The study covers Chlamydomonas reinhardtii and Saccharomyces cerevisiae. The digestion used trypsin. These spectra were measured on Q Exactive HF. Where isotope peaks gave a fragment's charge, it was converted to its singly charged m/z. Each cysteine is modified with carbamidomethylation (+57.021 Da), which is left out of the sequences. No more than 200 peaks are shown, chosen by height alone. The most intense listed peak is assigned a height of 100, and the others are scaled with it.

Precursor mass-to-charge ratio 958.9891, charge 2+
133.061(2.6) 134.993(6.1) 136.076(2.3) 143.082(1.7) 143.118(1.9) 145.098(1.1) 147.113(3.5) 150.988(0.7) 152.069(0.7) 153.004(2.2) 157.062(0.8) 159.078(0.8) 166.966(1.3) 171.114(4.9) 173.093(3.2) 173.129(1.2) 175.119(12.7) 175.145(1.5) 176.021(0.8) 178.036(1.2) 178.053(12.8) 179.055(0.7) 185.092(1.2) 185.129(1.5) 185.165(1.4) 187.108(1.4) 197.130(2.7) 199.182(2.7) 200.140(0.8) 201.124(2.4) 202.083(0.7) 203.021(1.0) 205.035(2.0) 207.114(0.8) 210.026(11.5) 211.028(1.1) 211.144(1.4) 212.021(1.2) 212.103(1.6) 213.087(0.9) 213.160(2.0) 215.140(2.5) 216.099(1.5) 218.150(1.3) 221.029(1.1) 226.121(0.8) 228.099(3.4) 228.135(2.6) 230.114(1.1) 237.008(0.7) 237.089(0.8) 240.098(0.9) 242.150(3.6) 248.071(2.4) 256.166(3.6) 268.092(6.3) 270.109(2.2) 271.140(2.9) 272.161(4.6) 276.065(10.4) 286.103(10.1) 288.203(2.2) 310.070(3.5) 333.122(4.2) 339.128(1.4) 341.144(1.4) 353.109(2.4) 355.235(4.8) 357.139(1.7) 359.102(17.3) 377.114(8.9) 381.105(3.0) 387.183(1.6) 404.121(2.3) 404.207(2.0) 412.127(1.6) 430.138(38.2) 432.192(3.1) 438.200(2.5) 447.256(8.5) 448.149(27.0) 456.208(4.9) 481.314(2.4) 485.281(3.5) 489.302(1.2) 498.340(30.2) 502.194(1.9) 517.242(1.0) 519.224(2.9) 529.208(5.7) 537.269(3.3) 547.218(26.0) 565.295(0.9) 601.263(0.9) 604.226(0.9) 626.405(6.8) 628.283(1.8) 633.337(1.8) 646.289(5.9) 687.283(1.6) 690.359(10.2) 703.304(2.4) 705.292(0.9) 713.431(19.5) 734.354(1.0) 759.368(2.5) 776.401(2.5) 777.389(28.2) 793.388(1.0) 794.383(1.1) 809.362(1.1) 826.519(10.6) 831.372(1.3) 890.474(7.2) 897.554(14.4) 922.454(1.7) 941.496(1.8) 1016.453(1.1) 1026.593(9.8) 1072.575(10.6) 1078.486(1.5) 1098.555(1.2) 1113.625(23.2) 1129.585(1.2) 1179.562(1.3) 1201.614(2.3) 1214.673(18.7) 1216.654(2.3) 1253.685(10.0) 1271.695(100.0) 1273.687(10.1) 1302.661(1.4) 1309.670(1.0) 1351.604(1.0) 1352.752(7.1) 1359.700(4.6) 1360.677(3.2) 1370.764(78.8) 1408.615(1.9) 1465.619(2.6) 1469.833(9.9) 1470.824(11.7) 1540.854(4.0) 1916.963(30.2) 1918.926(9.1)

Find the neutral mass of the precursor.
A neutral mass of 1915.964 Da follows from (m/z − 1.00728) × 2.

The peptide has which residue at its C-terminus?
It is arginine (R).

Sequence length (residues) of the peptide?
The peptide has 18 residues.

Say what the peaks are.
175.119 → y1 +R
288.203 → y2 +I
498.340 → y4 +PL
626.405 → y5 +Q
713.431 → y6 +S
826.519 → y7 +L
897.554 → y8 +A
1026.593 → y9 +E
1113.625 → y10 +S
1214.673 → y11 +T
1271.695 → y12 +G
1370.764 → y13 +V
1469.833 → y14 +V
276.065 → b2 +DC
377.114 → b3 +T
448.149 → b4 +A
547.218 → b5 +V
646.289 → b6 +V
703.304 → b7 +G
481.314 → y4-NH3
1253.685 → y12-H2O
1352.752 → y13-H2O
359.102 → b3-H2O
430.138 → b4-H2O
529.208 → b5-H2O
248.071 → a2
519.224 → a5
1916.963 → precursor
143.118 → int(AV-CO)
145.098 → int(TA-CO)
159.078 → int(GT)
171.114 → int(AV)
173.093 → int(TA)
173.129 → int(LS-CO)
185.129 → int(AL)
201.124 → int(LS)
211.144 → int(PL)
216.099 → int(SQ)
256.166 → int(VVG)
272.161 → int(TAV)
333.122 → int(CTA)
432.192 → int(CTAV)
1470.824 → y14 M+1

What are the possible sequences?
DCTAVVGTSEALSQPLIR
ID confidence: secure

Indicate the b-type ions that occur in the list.
b2, b3, b4, b5, b6 and b7.